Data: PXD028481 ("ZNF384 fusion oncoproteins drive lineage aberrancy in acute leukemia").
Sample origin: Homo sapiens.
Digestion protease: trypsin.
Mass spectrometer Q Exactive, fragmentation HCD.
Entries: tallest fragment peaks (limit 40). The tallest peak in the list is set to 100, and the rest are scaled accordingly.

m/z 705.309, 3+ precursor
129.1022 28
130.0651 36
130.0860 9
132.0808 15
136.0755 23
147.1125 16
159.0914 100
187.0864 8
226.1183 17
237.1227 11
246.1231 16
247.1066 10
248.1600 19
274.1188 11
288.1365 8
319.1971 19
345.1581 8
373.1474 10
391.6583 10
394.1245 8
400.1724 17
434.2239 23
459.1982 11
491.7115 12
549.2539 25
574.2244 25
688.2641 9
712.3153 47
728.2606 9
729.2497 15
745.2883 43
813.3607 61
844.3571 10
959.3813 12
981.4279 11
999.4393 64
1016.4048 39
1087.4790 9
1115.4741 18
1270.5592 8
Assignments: y1 147.11, y2 248.16, y3 319.20, y4 434.22, y5 549.25, y6 712.32, y7 813.36, y8 999.44, y11 1270.56, b5 574.22, b6 688.26, b7 745.29, b8 844.36, b9 959.38, b10 1016.40, b11 1115.47, y1-18 129.10, y1-17 130.09, y8-18 981.43, y8-17^2+ 491.71, b2-18 274.12, b3-18 345.16, b4-18 459.20, b7-17 728.26, a11 1087.48, internal-YDD 394.12, imm. Y 136.08, imm. W 159.09
Putative IDs: {"QYAND(-18.01)NGVDGVWTYDDATK": "moderate, 80%"}